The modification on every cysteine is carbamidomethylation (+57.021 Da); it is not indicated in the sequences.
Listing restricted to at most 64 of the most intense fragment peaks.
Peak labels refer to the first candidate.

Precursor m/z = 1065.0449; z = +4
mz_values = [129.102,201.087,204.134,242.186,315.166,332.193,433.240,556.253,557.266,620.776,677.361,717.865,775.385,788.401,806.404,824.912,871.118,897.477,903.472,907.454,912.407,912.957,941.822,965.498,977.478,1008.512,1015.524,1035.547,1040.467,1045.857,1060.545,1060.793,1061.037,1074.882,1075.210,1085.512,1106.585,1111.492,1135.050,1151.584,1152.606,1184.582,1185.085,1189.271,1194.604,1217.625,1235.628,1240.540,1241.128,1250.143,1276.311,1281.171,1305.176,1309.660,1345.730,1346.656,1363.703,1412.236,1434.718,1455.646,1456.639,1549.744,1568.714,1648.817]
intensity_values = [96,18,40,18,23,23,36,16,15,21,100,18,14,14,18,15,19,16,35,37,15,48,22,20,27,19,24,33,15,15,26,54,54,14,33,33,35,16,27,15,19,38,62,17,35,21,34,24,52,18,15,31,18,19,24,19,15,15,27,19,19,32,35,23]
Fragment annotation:
m/z 204.134: y2
m/z 332.193: y3
m/z 433.240: y4
m/z 677.361: y6
m/z 806.404: y7
m/z 907.454: y8
m/z 1035.547: y9
m/z 1106.585: y10
m/z 1235.628: y11
m/z 1434.718: y13
m/z 717.865: y13++
m/z 1549.744: y14
m/z 775.385: y14++
m/z 1648.817: y15
m/z 824.912: y15++
m/z 1152.606: y21++
m/z 1281.171: y23++
m/z 201.087: b2
m/z 557.266: b5
m/z 912.407: b8
m/z 1040.467: b9
m/z 1111.492: b10
m/z 556.253: b10++
m/z 1240.540: b11
m/z 620.776: b11++
m/z 1455.646: b14
m/z 1568.714: b15
m/z 912.957: b17++
m/z 977.478: b18++
m/z 1085.512: b20++
m/z 1135.050: b21++
m/z 1184.582: b22++
m/z 1241.128: b23++
m/z 1305.176: b24++
m/z 903.472: b25+++
m/z 1412.236: b26++
m/z 941.822: b26+++
m/z 965.498: b27+++
m/z 1074.882: b30+++
m/z 129.102: y1-H2O
m/z 315.166: y3-NH3
m/z 788.401: y7-H2O
m/z 1217.625: y11-H2O
m/z 1346.656: y12-NH3
m/z 1060.545: prec-H2O++++
m/z 1060.793: prec-NH3++++
m/z 242.186: int. LK
m/z 1061.037: prec-NH3++++ 13C
m/z 1075.210: b30+++ 13C
m/z 1185.085: b22++ 13C
m/z 1456.639: b14 13C
Hits:
#1 AEAERPEEQAEASGLKKETDVVLKVDAQEAKTEPFTQGK (prob. 99%)
PTMs: none; Calculated monoisotopic mass: 4256.1448 Da; Organism: Homo sapiens; Neutral mass: 4256.150 Da; Order not shown by the fragments: A1-E2, A3-R5, P6-E8, A12-G14, T19-D20, P34-F35, G38-K39

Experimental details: Taxon: Homo sapiens. Sample conditions: clinical group: histologically normal; time: fetal; material: ovary; extract: basic reversed-phase peptide fractionation; method: basic reversed-phase fractionation, LTQ Orbitrap Elite; fraction: 14. Proteins were cut into peptides with trypsin. Fragment ions were generated by HCD.